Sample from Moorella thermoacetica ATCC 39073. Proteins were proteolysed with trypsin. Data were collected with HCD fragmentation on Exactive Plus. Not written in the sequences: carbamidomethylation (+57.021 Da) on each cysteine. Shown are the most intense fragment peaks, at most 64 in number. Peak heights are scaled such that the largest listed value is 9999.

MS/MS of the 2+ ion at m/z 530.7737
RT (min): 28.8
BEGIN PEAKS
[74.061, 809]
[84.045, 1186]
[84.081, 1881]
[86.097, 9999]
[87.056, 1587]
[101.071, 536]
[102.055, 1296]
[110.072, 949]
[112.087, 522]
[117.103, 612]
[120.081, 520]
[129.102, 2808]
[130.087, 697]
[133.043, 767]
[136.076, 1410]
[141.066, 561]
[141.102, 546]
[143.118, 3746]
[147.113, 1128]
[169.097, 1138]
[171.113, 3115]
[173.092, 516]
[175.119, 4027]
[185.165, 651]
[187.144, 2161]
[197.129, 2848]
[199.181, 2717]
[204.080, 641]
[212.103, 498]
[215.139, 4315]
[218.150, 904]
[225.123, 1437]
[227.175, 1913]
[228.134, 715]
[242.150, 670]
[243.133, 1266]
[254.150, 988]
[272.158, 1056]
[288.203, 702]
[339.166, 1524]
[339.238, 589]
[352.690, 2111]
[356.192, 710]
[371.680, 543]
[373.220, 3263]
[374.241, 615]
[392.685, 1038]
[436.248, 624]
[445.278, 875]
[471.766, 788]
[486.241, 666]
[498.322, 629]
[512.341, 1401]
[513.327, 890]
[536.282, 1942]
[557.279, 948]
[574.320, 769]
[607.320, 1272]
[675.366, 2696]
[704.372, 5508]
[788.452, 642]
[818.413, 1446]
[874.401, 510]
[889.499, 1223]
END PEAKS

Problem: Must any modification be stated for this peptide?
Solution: No, there is none to report.

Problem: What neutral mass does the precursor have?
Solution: The expression (m/z − 1.00728) × 2 evaluates to 1059.533 Da.

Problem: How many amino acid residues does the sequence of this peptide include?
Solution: A total of 9 residues.

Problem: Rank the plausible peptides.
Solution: ELNPAYPTR [0.99]

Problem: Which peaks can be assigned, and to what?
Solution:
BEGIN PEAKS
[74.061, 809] immonium T
[84.045, 1186] immonium E-H2O
[84.081, 1881] unassigned
[86.097, 9999] immonium L/I
[87.056, 1587] immonium N
[101.071, 536] unassigned
[102.055, 1296] a1+
[110.072, 949] unassigned
[112.087, 522] immonium R-NH3
[117.103, 612] unassigned
[120.081, 520] unassigned
[129.102, 2808] unassigned
[130.087, 697] unassigned
[133.043, 767] unassigned
[136.076, 1410] immonium Y
[141.066, 561] unassigned
[141.102, 546] PA-CO internal
[143.118, 3746] unassigned
[147.113, 1128] unassigned
[169.097, 1138] PA internal
[171.113, 3115] unassigned
[173.092, 516] unassigned
[175.119, 4027] y1+
[185.165, 651] unassigned
[187.144, 2161] unassigned
[197.129, 2848] unassigned
[199.181, 2717] unassigned
[204.080, 641] unassigned
[212.103, 498] NP internal
[215.139, 4315] a2+
[218.150, 904] unassigned
[225.123, 1437] b2-H2O+
[227.175, 1913] unassigned
[228.134, 715] LN internal
[242.150, 670] unassigned
[243.133, 1266] b2+
[254.150, 988] unassigned
[272.158, 1056] unassigned
[288.203, 702] unassigned
[339.166, 1524] b3-H2O+
[339.238, 589] unassigned
[352.690, 2111] y6++
[356.192, 710] y3-NH3+
[371.680, 543] unassigned
[373.220, 3263] y3+
[374.241, 615] unassigned
[392.685, 1038] unassigned
[436.248, 624] unassigned
[445.278, 875] unassigned
[471.766, 788] unassigned
[486.241, 666] unassigned
[498.322, 629] unassigned
[512.341, 1401] unassigned
[513.327, 890] unassigned
[536.282, 1942] y4+
[557.279, 948] unassigned
[574.320, 769] unassigned
[607.320, 1272] y5+
[675.366, 2696] unassigned
[704.372, 5508] y6+
[788.452, 642] unassigned
[818.413, 1446] y7+
[874.401, 510] unassigned
[889.499, 1223] unassigned
END PEAKS